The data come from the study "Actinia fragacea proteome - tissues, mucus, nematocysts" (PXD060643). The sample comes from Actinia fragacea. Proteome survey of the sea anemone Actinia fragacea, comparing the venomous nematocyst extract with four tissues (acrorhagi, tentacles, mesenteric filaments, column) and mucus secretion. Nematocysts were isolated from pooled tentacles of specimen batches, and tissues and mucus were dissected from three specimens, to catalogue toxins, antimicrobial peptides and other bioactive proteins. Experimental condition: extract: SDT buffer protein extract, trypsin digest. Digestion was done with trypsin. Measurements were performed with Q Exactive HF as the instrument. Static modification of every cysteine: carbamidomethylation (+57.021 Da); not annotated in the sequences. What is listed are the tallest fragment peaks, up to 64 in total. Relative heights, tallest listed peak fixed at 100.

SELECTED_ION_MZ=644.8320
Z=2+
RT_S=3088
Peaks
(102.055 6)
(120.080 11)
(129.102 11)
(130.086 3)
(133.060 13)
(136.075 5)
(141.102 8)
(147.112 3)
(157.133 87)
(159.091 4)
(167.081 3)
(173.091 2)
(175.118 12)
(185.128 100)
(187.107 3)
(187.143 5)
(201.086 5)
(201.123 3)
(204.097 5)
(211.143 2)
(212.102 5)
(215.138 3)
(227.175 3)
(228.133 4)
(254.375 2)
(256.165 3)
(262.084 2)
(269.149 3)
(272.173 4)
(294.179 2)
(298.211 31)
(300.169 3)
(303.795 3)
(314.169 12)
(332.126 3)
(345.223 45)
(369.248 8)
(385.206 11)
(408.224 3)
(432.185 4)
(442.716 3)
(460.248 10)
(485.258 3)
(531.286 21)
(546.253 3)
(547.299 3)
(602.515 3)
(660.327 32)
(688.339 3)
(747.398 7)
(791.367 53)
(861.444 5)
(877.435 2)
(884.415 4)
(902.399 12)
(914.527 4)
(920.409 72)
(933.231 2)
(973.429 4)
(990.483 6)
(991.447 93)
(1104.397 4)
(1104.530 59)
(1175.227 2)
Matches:
1. AIIAEMEADGLR [almost certain, 99%]
Elemental formula: C54H93N15O19S; Mass error: +0.1 ppm; Cleavages seen: 9 of 11; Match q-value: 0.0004; Observed mass: 1287.649 Da; Residues the ladder does not order: A1-I2, G10-L11
Annotated peaks:
- imm(E), 102.055
- a2, 157.133
- internal AE-CO, 173.091
- y1, 175.118
- b2, 185.128
- internal AE, 201.086
- internal II, 227.175
- b3, 298.211
- internal IAE, 314.169
- internal AEM, 332.126
- y3, 345.223
- b4, 369.248
- y4, 460.248
- y5, 531.286
- y6, 660.327
- y7, 791.367
- y8-H2O, 902.399
- y8, 920.409
- y9-H2O, 973.429
- y9, 991.447
- y10, 1104.530